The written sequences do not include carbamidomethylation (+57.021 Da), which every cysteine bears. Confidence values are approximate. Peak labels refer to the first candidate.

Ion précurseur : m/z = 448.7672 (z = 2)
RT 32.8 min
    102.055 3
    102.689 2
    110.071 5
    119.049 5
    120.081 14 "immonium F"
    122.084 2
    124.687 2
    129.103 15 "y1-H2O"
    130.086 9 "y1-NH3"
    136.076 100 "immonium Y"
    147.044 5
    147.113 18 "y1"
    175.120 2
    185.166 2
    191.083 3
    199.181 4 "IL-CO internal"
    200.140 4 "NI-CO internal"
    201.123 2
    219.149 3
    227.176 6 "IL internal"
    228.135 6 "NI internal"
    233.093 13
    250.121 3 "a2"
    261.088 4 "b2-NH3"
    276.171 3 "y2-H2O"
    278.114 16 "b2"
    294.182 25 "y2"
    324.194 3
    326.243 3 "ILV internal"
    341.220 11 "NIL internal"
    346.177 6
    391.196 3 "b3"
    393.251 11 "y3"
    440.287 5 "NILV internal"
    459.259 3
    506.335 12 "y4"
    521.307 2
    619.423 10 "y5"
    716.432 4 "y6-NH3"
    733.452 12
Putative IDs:
- YNILVFK (confident)
Mods: none
Calculated monoisotopic mass: 895.5167 Da
Precursor error: +3.5 ppm
Matched intensity: 80%
Cleavages seen: 5 of 6
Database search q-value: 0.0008
Measured neutral mass: 895.520 Da
Stretches of unproven order: Y1-N2

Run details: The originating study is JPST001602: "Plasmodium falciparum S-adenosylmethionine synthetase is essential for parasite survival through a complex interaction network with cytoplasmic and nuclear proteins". The sample: organism: Plasmodium falciparum; strain: NF54; extract: streptavidin pull-down of biotinylated proteins; method: nanoLC-MS/MS Orbitrap Exploris 480 DDA positive mode. Proteins were digested with trypsin. Fragmentation method: HCD.